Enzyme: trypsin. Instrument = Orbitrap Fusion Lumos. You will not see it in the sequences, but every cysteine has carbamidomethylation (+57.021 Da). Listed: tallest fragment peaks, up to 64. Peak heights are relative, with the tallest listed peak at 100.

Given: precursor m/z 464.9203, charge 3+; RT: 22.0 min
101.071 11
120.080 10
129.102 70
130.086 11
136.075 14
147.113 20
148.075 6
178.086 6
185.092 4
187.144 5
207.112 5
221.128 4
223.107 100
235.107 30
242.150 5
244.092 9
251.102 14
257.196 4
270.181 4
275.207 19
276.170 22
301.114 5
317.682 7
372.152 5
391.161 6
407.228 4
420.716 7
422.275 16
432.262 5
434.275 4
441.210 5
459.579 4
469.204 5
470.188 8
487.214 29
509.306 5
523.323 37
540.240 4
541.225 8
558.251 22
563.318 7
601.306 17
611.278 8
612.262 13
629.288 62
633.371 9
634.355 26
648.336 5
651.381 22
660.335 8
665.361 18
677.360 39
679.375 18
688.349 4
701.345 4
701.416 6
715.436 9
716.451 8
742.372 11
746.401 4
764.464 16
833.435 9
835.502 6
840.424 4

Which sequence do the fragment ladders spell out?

The neutral mass is 1391.739 Da for the 3+ precursor at m/z 464.9203.

y series read C-terminus first; origin at water plus a proton (19.018):
y1 147.113: +128.095 = K
y2 275.207: +128.094 = K
y3 422.275: +147.068 = F
y4 523.323: +101.048 = T
y5 651.381: +128.058 = Q
y6 764.464: +113.083 = L/I
y7 835.502: +71.038 = A
Delta mass, final y ion to intact peptide (MH+): 557.24 = residues not identified by this step

b ladder (N-terminus first), start = proton (1.007):
b 487.214: +486.207 = residues not identified by this step
b 558.251: +71.037 = A
b 629.288: +71.037 = A
b 742.372: +113.084 = L/I

Combined: {486.207}AALQTFKK. These steps give only the mass of each gap. L = Leu or Ile.

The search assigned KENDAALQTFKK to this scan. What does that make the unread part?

486.207 = KEND (calculated 486.207)
The peptide's calculated mass is 1391.741 Da.

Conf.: 99%
Peak labels:
m/z 147.113: y1+
m/z 275.207: y2+
m/z 422.275: y3+
m/z 523.323: y4+
m/z 651.381: y5+
m/z 764.464: y6+
m/z 835.502: y7+
m/z 487.214: b4+
m/z 558.251: b5+
m/z 629.288: b6+
m/z 742.372: b7+
m/z 129.102: y1-H2O+
m/z 130.086: y1-NH3+
m/z 257.196: y2-H2O+
m/z 633.371: y5-H2O+
m/z 634.355: y5-NH3+
m/z 317.682: y5-NH3++
m/z 178.086: b3-NH3++
m/z 469.204: b4-H2O+
m/z 470.188: b4-NH3+
m/z 235.107: b4-H2O++
m/z 540.240: b5-H2O+
m/z 541.225: b5-NH3+
m/z 611.278: b6-H2O+
m/z 612.262: b6-NH3+
m/z 242.150: int LQ
m/z 244.092: int EN
m/z 276.170: int FK
m/z 301.114: int NDA
m/z 372.152: int NDAA
m/z 101.071: Q immonium
m/z 120.080: F immonium